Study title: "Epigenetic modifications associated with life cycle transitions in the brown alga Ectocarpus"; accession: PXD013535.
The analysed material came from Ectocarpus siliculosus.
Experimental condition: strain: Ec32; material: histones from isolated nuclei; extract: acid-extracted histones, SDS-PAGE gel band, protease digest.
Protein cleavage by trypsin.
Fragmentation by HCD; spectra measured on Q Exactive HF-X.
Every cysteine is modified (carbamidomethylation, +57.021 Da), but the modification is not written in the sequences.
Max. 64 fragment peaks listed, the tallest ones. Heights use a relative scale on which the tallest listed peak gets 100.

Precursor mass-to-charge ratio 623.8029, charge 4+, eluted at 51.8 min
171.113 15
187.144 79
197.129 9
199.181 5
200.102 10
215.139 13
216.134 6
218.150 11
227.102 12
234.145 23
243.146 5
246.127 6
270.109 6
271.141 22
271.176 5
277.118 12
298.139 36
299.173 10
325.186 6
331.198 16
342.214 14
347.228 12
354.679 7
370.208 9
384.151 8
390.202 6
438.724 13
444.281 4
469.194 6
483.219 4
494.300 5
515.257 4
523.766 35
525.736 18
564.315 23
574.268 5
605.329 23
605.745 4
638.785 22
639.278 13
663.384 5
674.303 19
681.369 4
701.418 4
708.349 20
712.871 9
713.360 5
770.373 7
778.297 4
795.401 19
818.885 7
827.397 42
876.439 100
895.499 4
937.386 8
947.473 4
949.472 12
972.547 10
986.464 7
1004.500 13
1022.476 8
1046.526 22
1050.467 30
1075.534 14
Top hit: SVEM[+15.9949]HHEALPEAVPGDNVGFNVK
Certainty: 90%
Not ruled out: n/a
PTMs: oxidation on M4
Intensity explained: 35%
Backbone bonds with an ion: 9 of 22
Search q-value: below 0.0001
Protein: Elongation factor 1-alpha (EEF1A2, D7FZS6)
Location: 279-301
Measured neutral mass: 2491.182 Da
Stretches of unproven order: S1-A8, G15-N17, G19-K23
Fragment ions: 564.315 y5, 663.384 y6, 949.472 y9, 1046.526 y10, 523.766 y10 2+, 937.386 b8, 469.194 b8 2+, 1050.467 b9, 525.736 b9 2+, 574.268 b10 2+, 638.785 b11 2+, 674.303 b12 2+, 342.214 y3-H2O, 515.257 y10-NH3 2+, 713.360 y14-NH3 2+, 298.139 b3-H2O, 986.464 b9-CH4SO, 1022.476 a9, 270.109 int. PGD, 271.141 int. NVG, 325.186 int. AVPG, 384.151 int. PGDN, 483.219 int. PGDNV
Further peaks fit a co-eluting peptide: AVAGAPAPSFAMR, 2+, precursor 623.32. Ions: 171.113 b2, 299.173 b4, 370.208 b5, 708.349 y6, 876.439 y8, 947.473 y9, 1004.500 y10, 1075.534 y11